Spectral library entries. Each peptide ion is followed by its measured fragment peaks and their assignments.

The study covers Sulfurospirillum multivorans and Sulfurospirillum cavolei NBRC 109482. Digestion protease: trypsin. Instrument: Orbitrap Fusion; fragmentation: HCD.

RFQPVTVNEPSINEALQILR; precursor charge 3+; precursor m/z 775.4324
120.081 12 immonium F
167.082 10 internal-PS-H2O
173.129 10 internal-VT-CO
173.454 13
175.119 29 y1
185.092 15 internal-PS
196.145 18
197.129 32 internal-PV
201.124 10 internal-VT
214.155 57 internal-LQ-CO
224.139 15
225.124 18
226.082 14 internal-NE-H2O
242.150 26 internal-LQ
243.134 10
244.093 25 internal-NE
251.150 14
262.151 11
280.166 11
288.203 18 y2
315.166 11 internal-TVN
316.150 13
353.182 23
354.166 26
365.206 11 b6++
371.193 32
390.210 19
401.287 18 y3
405.735 9 b7-H2O++
432.236 40 b3
439.255 10
466.267 14
467.251 22
503.294 20
529.346 29 y4
536.283 23 b9++
627.365 50 y11++
628.357 36 b5
642.431 30 y5
677.349 10
689.374 28
711.395 18 b6-H2O
713.468 49 y6
729.406 37 b6
766.400 76
790.423 50
800.479 18 a7
828.474 45 b7
842.511 34 y7
919.465 56
942.517 40 b8
956.554 96 y8
994.523 16
1043.565 27 a9
1066.533 97
1069.638 20 y9
1071.560 100 b9
1123.565 15
1156.670 22 y10
1179.617 31
1237.633 12 b11-H2O
1253.723 74 y11
1299.642 12
1308.660 55
Confidence: 0.99

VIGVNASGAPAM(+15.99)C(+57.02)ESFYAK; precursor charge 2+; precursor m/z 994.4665
101.071 6
110.071 6
129.102 14 y1-H2O
136.076 5 immonium Y
147.113 9 y1
173.449 6
173.454 29
185.165 27 a2
186.087 8 internal-NA
202.082 6
209.140 13
213.160 25 b2
218.150 9 y2
237.135 11
270.181 46 b3
271.140 13 internal-GVN
285.156 6 internal-VNA
330.141 26 internal-NASG
339.203 5
341.255 22 a4
342.177 14 internal-GVNA
369.249 8 b4
381.213 10 y3
384.224 5 internal-IGVN
401.178 5
429.209 8
438.235 6
438.271 7
441.246 6
455.261 8
466.267 8 b5-NH3
509.308 8
528.281 6 y4
537.303 6 b6-NH3
540.242 7
554.331 7 b6
557.268 9
605.207 6 internal-PAM(+15.99)C(+57.02)E
610.260 15 y10++
615.314 11 y5
653.325 7
656.336 5
670.352 5
752.392 6 b9-NH3
769.421 10 b9
779.843 8
904.388 10 y7
1051.422 5 y8
1122.458 5 y9
1155.515 50 y10-CH4SO
1219.513 100 y10
1226.555 7 y11-CH4SO
1283.573 15 y12-CH4SO
1290.550 10 y11
1347.571 31 y12
1370.606 14 y13-CH4SO
1434.604 29 y13
1441.643 6 y14-CH4SO
1505.642 10 y14
1555.685 9 y15-CH4SO
1557.679 11
1558.678 18
1619.683 16 y15
1750.716 6
Confidence: 0.99

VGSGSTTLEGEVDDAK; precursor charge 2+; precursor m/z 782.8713
110.071 27
120.081 14
129.102 100 a2
130.086 16 y1-NH3
147.113 41 y1
157.097 20 b2
157.133 16
173.128 17
173.453 26
175.119 30
185.128 21
201.123 14 y2-NH3
218.150 26 y2
225.098 15
234.145 13
289.162 25
292.129 14
310.212 20
333.177 13 y3
347.229 19
357.176 18
401.712 17
411.260 19
419.240 35
448.204 23 y4
482.272 21
492.257 16
510.268 30
519.253 22
524.345 19
547.272 22 y5
569.402 46
595.776 18
596.278 38
601.344 13
602.332 18
623.352 18
639.794 24
690.317 44
725.348 17
725.836 27
733.337 81 y7
764.368 13
764.400 14
764.861 15
773.372 30
773.410 35
811.358 31
844.369 14 y8-H2O
854.390 21
862.379 71 y8
940.401 68
941.404 97
967.474 43
975.463 54 y9
1053.484 46
1054.488 83
1076.511 54 y10
1080.558 24
1177.558 42 y11
1191.544 23
1264.591 16 y12
1278.579 17
1323.644 41
Confidence: 0.99

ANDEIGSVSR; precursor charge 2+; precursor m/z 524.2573
127.050 9 internal-GS-H2O
129.102 21
130.087 6
136.076 6
141.066 8
145.061 6 internal-GS
147.113 9
157.097 4
158.093 4 a2
169.061 11 b2-NH3
173.056 10
175.119 6 y1
183.113 5
185.165 5
186.088 20 b2
200.140 4
201.124 11
228.135 12
229.119 13
230.078 7 internal-ND
235.145 4
240.135 11 internal-IGS-H2O
245.077 10 internal-DE
258.145 11 internal-IGS
262.151 6 y2
270.182 4
276.156 6
284.088 8 b3-NH3
286.140 7
301.115 18 b3
358.161 5 internal-DEI
359.120 6 internal-NDE
361.220 4 y3
367.125 6
385.136 11
395.120 8
401.167 8
404.251 11
413.131 11 b4-NH3
430.158 12 b4
437.749 23
448.253 9 y4
495.262 6
505.274 100 y5
514.768 4
533.294 13
550.231 4
592.270 12
615.300 4
618.359 49 y6
646.379 25
679.274 12
690.323 4
707.298 15
729.391 4 y7-H2O
743.396 4
747.402 22 y7
761.406 45
778.342 14
820.382 11
862.429 39 y8
874.491 10
891.427 5
934.425 4
Confidence: 0.99

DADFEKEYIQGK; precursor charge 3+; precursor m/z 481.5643
110.071 7
120.081 11 immonium F
129.102 51 y1-H2O
130.086 10 y1-NH3
136.076 43 immonium Y
141.066 16
143.118 12
147.113 19 y1
159.076 100 a2
171.076 7
171.113 8
175.119 17
183.113 6
185.165 15
186.124 6 y2-H2O
187.071 34 b2
200.139 6
201.123 7
204.134 31 y2
211.108 6
213.160 5
219.080 6
228.134 25
235.108 27 internal-DF-CO
240.134 15 internal-EK-H2O
249.123 6
258.145 8 internal-EK
262.082 7
263.103 12 internal-DF
302.098 8 b3
314.182 13 y3-H2O
315.166 21 y3-NH3
332.193 19 y3
375.199 18
384.188 5
401.214 9
433.243 8 y7++
445.277 15 y4
476.178 6
488.283 19
488.759 11 y8-H2O++
533.259 7
571.299 16 y9++
604.237 9
608.341 17 y5
619.288 17
620.290 24
628.812 28 y10++
649.284 6
651.347 9
708.369 16
719.374 5 y6-H2O
732.372 8
733.375 22
737.384 23 y6
751.411 5
792.299 5
793.377 9
812.348 6
815.354 7
847.419 15
865.479 16 y7
928.438 5
994.522 8 y8
Confidence: 0.99